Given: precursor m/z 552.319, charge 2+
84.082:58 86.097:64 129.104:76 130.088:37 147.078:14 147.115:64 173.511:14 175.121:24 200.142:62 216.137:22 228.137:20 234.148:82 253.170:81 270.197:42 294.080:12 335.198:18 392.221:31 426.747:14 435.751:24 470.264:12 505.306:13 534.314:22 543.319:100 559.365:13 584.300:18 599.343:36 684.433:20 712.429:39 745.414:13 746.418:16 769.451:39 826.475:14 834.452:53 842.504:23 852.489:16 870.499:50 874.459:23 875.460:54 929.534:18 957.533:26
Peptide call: IRPTMIGTSK
Match confidence: 99%
Chemical formula: C47H86N14O14S; Intensity explained: 77%; Backbone bonds with an ion: 6 of 9; Protein match: Branched-chain-amino-acid aminotransferase, mitochondrial (BAT1, P38891); Organism: Saccharomyces cerevisiae; Observed mass: 1102.623 Da; Residues the ladder does not order: I1-R2, P3-M5
Assigned peaks: 147.115 [y1+ +K]; 234.148 [y2+ +S]; 335.198 [y3+ +T]; 392.221 [y4+ +G]; 505.306 [y5+ +I]; 834.452 [y8+ +PTM]; 270.197 [b2+ +IR]; 599.343 [b5+ +PTM]; 712.429 [b6+ +I]; 769.451 [b7+ +G]; 870.499 [b8+ +T]; 435.751 [b8++]; 957.533 [b9+ +S]; 129.104 [y1-H2O+]; 130.088 [y1-NH3+]; 216.137 [y2-H2O+]; 253.170 [b2-NH3+]; 852.489 [b8-H2O+]; 426.747 [b8-H2O++]; 470.264 [b9-H2O++]; 684.433 [a6+]; 842.504 [a8+]; 929.534 [a9+]; 543.319 [precursor-H2O++]; 84.082 [imm K-NH3]; 86.097 [imm L/I]

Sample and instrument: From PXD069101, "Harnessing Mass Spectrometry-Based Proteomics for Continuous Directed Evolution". organism=Saccharomyces cerevisiae. Yeast OrthoRep populations carrying the Arabidopsis methionine synthases AtMS1 or AtMS2 were continuously evolved under rising selenomethionine in methionine-free medium. Label-free untargeted proteomics compared evolved with unevolved (starter) populations of each enzyme to assess target enzyme abundance and host methionine metabolic adaptation. Digestion protease: trypsin. Precursor fragmentation: HCD.